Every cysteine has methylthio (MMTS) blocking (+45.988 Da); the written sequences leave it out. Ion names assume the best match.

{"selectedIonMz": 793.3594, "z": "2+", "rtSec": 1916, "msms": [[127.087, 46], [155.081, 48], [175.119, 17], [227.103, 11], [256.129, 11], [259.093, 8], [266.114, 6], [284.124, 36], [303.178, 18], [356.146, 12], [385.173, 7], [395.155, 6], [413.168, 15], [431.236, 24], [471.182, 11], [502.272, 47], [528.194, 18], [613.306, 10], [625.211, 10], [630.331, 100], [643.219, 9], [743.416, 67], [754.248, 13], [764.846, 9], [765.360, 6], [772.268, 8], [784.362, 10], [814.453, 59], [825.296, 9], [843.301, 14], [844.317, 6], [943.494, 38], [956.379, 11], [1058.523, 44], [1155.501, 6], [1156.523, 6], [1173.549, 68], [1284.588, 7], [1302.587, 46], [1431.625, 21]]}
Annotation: 175.119 -> y1; 303.178 -> y2; 431.236 -> y3; 502.272 -> y4; 630.331 -> y5; 743.416 -> y6; 814.453 -> y7; 943.494 -> y8; 1058.523 -> y9; 1173.549 -> y10; 1302.587 -> y11; 1431.625 -> y12; 764.846 -> y13^2; 155.081 -> b2; 284.124 -> b3; 413.168 -> b4; 528.194 -> b5; 643.219 -> b6; 772.268 -> b7; 843.301 -> b8; 956.379 -> b9; 613.306 -> y5-NH3; 1156.523 -> y10-NH3; 1284.588 -> y11-H2O; 266.114 -> b3-H2O; 395.155 -> b4-H2O; 625.211 -> b6-H2O; 754.248 -> b7-H2O; 825.296 -> b8-H2O; 127.087 -> a2; 256.129 -> a3; 385.173 -> a4; 227.103 -> PE internal; 259.093 -> EE internal; 356.146 -> PEE internal
Interpretation: GPEEDDEAIQAQQR - 99%
Elemental formula: C63H100N20O28; Precursor mass error: +1.7 ppm; Explained intensity: 96%; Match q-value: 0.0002; Precursor neutral mass: 1584.704 Da; Order not shown by the fragments: none

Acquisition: Source species: Rattus norvegicus. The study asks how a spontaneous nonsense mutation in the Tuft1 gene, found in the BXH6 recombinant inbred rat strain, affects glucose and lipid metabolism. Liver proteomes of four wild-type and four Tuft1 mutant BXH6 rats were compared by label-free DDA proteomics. Conditions of this sample: strain: BXH6 recombinant inbred; material: liver; genotype: wild type. Peptides were generated by digestion with trypsin. The instrument was Orbitrap Exploris 480, and the fragmentation method was HCD.